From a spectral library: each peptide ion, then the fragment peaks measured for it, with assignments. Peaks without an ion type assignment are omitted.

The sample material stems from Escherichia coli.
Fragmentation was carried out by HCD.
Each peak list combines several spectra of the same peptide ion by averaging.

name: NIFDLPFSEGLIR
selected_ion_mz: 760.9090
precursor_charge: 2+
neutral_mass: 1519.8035
mz: [120.08,175.12,183.15,200.14,211.15,228.14,375.20,458.31,490.23,821.46,918.51,1031.60,1146.62,1293.69]
h: [700,179,104,960,87,471,72,77,163,68,999,230,210,381]
annotation: ["imm(F)","y1","int(LP-CO)","a2","int(LP)","b2","b3","y4","b4","y7","y8","y9","y10","y11"]
Assignment confidence: 0.99

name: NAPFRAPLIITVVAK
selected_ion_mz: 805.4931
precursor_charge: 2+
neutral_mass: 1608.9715
mz: [120.08,129.10,130.09,147.11,158.09,186.09,200.14,201.12,218.15,317.22,490.79,517.34,547.33,588.85,597.85,638.38,867.48,980.57,1093.65,1176.69,1194.70,1265.78,1293.77,1364.84,1392.84,1463.87]
h: [269,968,276,590,262,279,214,219,916,557,374,176,289,999,455,332,276,607,291,232,234,193,344,190,347,180]
annotation: ["imm(F)","y1-H2O","y1-NH3","y1","a2","b2","y2-H2O","y2-NH3","y2","y3","b9++","y5","b10++","b11-H2O++","b11++","b12-H2O++","b8","b9","b10","b11-H2O","b11","a12","b12","a13","b13","b14"]
Assignment confidence: 0.99

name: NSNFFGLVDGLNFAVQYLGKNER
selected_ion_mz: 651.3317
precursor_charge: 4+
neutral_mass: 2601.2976
mz: [202.08,215.10,234.12,262.12,316.13,333.16,334.18,418.21,463.19,495.76,504.27,553.80,589.32,603.32,662.85,667.28,711.37,716.41,719.88,762.36,763.34,776.42,780.37,804.93,853.93,862.44,911.98,990.50,1007.53,1106.60,1177.63,1324.70]
h: [327,176,285,318,177,283,668,166,234,157,167,319,548,718,500,249,156,496,773,134,374,121,309,458,203,918,206,161,999,651,535,174]
annotation: ["b2","int(VD)","int(NF-CO)","int(NF)","b3","int(NFA)","int(YLG)","y3","b4","y8-NH3++","y8++","y9++","y10++","y5","y11++","b6","y12-NH3++","y6","y12++","b7-H2O","b7-NH3","y13++","b7","y14++","y15-NH3++","y15++","y16++","y8-NH3","y8","y9","y10","y11"]
Assignment confidence: 0.99

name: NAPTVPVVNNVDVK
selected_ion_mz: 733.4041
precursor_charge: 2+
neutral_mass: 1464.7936
mz: [129.10,130.09,147.11,158.09,186.09,246.18,283.14,366.18,443.19,465.25,492.28,524.28,574.32,688.36,787.43,966.53,983.55,1082.62,1280.72]
h: [155,87,181,304,189,115,110,171,56,129,70,84,58,122,125,58,999,73,71]
annotation: ["y1-H2O","y1-NH3","y1","a2","b2","y2","b3","b4-H2O","int(NNVD)","b5-H2O","y9++","int(PVVNN)","y5","y6","y7","y9-NH3","y9","y10","y12"]
Assignment confidence: 0.99